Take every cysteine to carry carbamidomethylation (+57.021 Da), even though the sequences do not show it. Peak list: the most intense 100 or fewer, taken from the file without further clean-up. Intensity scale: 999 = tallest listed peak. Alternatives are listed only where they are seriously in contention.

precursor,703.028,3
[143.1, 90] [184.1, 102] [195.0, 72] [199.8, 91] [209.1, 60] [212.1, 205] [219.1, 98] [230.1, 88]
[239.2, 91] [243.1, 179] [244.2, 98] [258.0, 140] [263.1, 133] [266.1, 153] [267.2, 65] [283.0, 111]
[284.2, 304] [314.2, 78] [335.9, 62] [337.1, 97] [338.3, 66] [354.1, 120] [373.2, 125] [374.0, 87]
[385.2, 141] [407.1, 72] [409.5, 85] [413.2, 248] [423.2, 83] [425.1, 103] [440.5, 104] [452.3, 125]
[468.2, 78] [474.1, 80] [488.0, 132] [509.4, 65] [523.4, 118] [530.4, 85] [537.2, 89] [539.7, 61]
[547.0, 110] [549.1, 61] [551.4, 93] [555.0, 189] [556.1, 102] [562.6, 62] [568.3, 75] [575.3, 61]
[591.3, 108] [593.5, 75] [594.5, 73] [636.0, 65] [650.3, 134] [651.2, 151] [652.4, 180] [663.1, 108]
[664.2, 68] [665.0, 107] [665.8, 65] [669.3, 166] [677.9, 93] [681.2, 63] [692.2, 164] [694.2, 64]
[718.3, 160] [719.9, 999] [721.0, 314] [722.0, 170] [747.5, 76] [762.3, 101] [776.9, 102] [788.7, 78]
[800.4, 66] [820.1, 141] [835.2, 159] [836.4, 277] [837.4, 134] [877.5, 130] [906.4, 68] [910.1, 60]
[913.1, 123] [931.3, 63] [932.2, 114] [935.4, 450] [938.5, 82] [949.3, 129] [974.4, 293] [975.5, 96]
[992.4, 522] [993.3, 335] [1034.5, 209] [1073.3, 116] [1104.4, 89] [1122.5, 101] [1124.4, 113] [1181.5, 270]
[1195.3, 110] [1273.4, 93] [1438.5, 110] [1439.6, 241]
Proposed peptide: NPAAN[Deamidated]SIPCFVVDAVVHAPK
ID confidence: 0.95
Mods: deamidation on N5
Share of listed intensity explained: 31%
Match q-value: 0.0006
Taxon: Filifactor alocis
Stretches of unproven order: N1-P2, S6-I7, P8-C9, D13-A14, H17-A18, P19-K20
Ions assigned:
452.3	y4
551.4	y5
650.3	y6
836.4	y8
935.4	y9
468.2	y9++
1034.5	y10
1181.5	y11
591.3	y11++
719.9	y13++
820.1	y15++
877.5	y16++
913.1	y17++
212.1	b2
283.0	b3
354.1	b4
669.3	b7
537.2	b10++
932.2	b18++
195.0	b2-NH3
184.1	a2
837.4	y8 isotope

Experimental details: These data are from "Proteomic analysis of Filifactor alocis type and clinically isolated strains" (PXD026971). Organism(s): Filifactor alocis. Sample details: material: cells; medium: fastidious anaerobe agar; time: 3 days; extract: tryptic digest (PreOmics iST). enzyme=trypsin. The measurements used Orbitrap Fusion as the mass spectrometer and HCD for fragmentation. The fragment scans are low resolution (about ±0.5 m/z).